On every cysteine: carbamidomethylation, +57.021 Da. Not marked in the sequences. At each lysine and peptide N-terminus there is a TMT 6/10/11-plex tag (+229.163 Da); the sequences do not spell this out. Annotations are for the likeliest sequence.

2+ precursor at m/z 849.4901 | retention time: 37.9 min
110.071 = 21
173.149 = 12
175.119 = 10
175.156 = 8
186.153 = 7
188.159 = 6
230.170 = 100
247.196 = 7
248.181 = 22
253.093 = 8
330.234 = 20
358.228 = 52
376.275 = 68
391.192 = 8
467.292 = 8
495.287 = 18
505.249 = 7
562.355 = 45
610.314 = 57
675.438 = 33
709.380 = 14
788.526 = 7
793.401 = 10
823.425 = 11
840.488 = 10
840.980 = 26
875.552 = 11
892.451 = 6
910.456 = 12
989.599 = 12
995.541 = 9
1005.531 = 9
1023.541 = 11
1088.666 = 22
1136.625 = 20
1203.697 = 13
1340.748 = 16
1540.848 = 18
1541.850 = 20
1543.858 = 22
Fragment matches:
110.071,imm H
230.170,intact tag
253.093,HD internal
330.234,a(1)
358.228,b(1)
376.275,y(1)
467.292,a(2)
495.287,b(2)
562.355,y(2)
610.314,b(3)
675.438,y(3)
709.380,b(4)
788.526,y(4)
823.425,b(5)
840.488,parent-H2O 2+
840.980,parent-NH3 2+
875.552,y(5)
892.451,b(6)-H2O
910.456,b(6)
989.599,y(6)
995.541,a(7)
1005.531,b(7)-H2O
1023.541,b(7)
1088.666,y(7)
1136.625,b(8)
1203.697,y(8)
1340.748,y(9)
Leading candidate: QHDVNSLLWK - leaning

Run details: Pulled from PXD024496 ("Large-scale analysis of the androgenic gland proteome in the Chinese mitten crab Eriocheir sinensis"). Species sampled: Eriocheir sinensis. Sample conditions: material: androgenic gland. Digestion was done with trypsin. Mass spectrometer: Q Exactive HF. Fragmentation method: HCD.